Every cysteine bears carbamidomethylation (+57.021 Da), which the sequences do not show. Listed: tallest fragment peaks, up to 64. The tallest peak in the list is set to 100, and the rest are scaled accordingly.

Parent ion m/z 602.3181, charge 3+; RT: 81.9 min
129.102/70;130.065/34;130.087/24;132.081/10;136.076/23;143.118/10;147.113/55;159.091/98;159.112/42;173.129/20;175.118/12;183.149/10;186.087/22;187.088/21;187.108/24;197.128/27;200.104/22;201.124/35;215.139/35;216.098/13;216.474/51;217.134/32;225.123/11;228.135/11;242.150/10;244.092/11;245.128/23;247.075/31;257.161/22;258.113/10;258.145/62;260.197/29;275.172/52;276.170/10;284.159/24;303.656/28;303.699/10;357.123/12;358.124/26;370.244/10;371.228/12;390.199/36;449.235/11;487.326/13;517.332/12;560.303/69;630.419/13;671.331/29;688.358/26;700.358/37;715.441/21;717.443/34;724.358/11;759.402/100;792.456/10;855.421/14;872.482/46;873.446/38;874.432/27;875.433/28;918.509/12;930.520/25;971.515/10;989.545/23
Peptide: LSTFLNQEIAQGIDQK - 99%
Mods: none
Chemical formula: C79H129N21O27
Precursor mass error: -2.3 ppm
Share of listed intensity explained: 40%
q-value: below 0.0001
Protein match: TetR/AcrR family transcriptional regulator (IGS65_001550, A0AAX1K349)
Residues: 62-77
Precursor neutral mass: 1803.932 Da
Residues whose order the peaks leave open: L1-S2, T3-F4, L5-E8, G12-I13
Ions assigned: {"129.102": "y1-H2O", "130.087": "y1-NH3", "147.113": "y1", "173.129": "a2", "187.088": "y3-NH3++", "201.124": "b2", "257.161": "y2-H2O", "258.145": "y2-NH3", "275.172": "y2", "284.159": "b3-H2O", "390.199": "y3", "449.235": "b4", "560.303": "y5", "671.331": "y6-NH3", "688.358": "y6", "759.402": "y7", "872.482": "y8"}

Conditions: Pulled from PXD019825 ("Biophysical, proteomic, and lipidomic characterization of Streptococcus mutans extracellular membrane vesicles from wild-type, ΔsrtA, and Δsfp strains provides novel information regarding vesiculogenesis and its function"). Source species: Streptococcus mutans serotype C. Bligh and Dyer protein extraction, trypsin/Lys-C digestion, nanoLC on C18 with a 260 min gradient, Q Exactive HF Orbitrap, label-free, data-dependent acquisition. Sample conditions: material: cytoplasmic membrane; medium: Terleckyj defined medium; genotype: wild type. enzyme=trypsin. MS used: Q Exactive HF.